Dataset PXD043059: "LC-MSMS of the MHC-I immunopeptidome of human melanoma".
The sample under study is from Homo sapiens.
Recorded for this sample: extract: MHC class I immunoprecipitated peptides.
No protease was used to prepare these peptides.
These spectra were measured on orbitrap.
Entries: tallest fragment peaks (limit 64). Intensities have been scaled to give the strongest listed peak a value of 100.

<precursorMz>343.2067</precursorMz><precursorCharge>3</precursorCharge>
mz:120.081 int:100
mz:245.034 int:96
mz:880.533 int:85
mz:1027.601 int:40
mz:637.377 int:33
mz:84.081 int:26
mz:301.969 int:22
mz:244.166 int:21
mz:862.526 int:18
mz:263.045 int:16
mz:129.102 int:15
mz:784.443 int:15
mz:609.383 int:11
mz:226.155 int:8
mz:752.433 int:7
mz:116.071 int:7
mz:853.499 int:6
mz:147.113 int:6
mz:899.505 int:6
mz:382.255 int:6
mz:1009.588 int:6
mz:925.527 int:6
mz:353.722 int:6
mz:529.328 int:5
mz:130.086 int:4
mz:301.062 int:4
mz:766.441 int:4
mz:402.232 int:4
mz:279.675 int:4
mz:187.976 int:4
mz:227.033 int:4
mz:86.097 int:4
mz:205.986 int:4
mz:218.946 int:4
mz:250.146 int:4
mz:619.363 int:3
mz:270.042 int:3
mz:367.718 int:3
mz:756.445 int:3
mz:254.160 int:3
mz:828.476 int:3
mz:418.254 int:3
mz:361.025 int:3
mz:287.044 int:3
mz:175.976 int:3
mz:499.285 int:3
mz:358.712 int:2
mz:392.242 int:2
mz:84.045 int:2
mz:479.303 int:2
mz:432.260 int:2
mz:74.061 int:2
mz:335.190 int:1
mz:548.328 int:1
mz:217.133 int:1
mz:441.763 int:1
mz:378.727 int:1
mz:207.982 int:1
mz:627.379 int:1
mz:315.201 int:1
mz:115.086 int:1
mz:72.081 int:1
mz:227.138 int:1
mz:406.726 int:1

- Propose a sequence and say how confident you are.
  FPRKPSAPK (0.99)

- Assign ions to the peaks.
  [(74.061, "y1++"), (84.081, "immonium K-NH3"), (120.081, "immonium F"), (129.102, "y1-H2O"), (130.086, "y1-NH3"), (147.113, "y1"), (217.133, "a2"), (226.155, "y2-H2O"), (227.138, "y2-NH3"), (244.166, "y2"), (250.146, "y5++"), (254.160, "int. PR"), (315.201, "y3"), (382.255, "int. PRK"), (392.242, "y7++"), (402.232, "y4"), (432.260, "y8-NH3++"), (479.303, "int. PRKP"), (499.285, "y5"), (529.328, "b4"), (627.379, "y6"), (637.377, "int. PRKPSA"), (756.445, "a7"), (766.441, "b7-H2O"), (784.443, "b7"), (862.526, "y8-H2O"), (880.533, "y8"), (1027.601, "p")]

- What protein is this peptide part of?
  Large ribosomal subunit protein eL13 (RPL13, P26373), residues 127 to 135.

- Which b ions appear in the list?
  b4 and b7.